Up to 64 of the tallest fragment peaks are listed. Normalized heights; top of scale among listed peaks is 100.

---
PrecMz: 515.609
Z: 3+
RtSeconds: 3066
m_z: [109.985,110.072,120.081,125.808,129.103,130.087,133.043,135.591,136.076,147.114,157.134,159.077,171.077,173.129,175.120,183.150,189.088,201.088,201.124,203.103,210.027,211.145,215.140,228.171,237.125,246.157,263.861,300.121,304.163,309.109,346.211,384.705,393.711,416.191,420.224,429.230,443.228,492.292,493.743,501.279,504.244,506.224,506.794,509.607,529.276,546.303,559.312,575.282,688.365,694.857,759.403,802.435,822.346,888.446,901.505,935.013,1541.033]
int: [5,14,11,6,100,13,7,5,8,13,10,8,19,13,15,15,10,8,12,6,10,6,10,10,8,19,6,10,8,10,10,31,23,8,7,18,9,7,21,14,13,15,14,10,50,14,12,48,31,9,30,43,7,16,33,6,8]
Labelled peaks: 175.120 (y(1) +R), 246.157 (y(2) +A), 504.244 (y(4) +EE), 575.282 (y(5) +A), 688.365 (y(6) +L), 759.403 (y(7) +A), 888.446 (y(8) +E), 694.857 (y(13)^2), 416.191 (b(4)), 529.276 (b(5) +I), 393.711 (b(7)^2 +KE), 429.230 (b(8)^2 +A), 384.705 (b(7)-H2O^2), 420.224 (b(8)-H2O^2), 501.279 (a(5)), 509.607 (prec-H2O^3)
Peptide matches:
- RDSGIKEALAEEAR - near certain
Calculated monoisotopic mass: 1543.7954 Da
Cleavages seen: 10 of 13

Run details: The sample: organism: Montipora capitata; material: skeletal matrix; treatment: non-bleached. Peptides were produced with trypsin as the protease. Instrument: Q Exactive (fragmentation by HCD).